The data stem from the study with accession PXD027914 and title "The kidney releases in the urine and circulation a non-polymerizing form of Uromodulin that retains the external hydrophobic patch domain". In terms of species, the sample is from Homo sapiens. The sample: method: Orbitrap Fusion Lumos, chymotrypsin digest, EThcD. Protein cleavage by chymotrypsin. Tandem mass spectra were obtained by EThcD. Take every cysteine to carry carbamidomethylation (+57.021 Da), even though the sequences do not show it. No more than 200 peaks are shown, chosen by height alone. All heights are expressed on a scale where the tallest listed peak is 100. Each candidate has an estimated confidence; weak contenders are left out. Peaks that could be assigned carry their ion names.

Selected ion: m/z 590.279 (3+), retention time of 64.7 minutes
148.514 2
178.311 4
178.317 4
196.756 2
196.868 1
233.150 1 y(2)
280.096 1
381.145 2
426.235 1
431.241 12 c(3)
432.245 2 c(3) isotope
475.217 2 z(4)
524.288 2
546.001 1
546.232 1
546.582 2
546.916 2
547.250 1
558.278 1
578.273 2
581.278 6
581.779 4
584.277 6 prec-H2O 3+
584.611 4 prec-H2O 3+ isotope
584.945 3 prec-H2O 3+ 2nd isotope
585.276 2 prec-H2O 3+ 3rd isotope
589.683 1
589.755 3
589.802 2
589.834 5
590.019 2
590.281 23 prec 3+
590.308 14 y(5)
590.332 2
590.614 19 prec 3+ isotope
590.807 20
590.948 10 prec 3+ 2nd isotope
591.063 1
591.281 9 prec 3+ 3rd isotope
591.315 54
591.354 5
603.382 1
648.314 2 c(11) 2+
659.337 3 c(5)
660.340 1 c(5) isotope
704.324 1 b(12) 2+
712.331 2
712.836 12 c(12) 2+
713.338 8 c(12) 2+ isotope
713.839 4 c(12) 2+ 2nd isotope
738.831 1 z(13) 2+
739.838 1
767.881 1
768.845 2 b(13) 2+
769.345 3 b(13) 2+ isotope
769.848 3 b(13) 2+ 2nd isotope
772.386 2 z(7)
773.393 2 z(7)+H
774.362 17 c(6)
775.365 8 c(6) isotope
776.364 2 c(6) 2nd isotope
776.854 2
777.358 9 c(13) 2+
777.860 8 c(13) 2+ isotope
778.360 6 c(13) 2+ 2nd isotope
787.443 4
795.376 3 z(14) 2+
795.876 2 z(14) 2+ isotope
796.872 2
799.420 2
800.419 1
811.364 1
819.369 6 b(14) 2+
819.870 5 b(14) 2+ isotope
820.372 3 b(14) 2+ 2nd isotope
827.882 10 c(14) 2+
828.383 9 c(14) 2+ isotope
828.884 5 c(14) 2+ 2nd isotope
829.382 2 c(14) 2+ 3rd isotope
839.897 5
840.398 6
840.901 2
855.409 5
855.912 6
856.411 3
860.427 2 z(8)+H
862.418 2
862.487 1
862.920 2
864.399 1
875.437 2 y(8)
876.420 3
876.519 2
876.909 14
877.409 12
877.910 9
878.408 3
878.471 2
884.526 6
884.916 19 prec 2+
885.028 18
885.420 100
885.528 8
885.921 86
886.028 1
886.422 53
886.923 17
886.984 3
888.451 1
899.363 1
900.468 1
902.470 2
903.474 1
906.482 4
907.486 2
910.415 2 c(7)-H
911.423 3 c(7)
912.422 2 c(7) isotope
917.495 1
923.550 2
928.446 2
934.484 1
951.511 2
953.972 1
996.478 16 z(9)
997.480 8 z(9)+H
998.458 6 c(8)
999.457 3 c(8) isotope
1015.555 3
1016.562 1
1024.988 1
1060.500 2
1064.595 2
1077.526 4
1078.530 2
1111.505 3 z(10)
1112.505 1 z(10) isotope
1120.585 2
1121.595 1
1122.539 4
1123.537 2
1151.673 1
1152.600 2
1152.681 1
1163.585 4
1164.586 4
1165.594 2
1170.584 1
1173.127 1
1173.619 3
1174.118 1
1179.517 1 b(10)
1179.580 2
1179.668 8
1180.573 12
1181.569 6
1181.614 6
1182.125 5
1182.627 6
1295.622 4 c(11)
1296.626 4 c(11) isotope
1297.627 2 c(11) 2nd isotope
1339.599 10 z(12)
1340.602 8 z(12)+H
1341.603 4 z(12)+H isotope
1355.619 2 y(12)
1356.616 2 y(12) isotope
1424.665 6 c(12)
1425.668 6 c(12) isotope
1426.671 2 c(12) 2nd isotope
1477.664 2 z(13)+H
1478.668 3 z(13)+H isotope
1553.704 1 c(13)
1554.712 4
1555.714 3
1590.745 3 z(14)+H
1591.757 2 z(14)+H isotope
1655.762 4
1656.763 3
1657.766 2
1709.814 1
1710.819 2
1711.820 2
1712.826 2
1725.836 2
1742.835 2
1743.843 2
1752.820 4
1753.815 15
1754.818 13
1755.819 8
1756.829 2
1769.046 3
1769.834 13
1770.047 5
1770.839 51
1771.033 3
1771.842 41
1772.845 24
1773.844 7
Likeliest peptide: YLHMPDHSTPVEETL (99%)
Elemental formula: C78H117N19O26S
Monoisotopic mass: 1767.8138 Da
Intensity explained: 31%
Backbone bonds with an ion: 12 of 14
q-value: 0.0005
Protein: Aldo-keto reductase family 7 member A3 (AKR7A3, O95154)
Position in protein: 111-125
Measured neutral mass: 1767.815 Da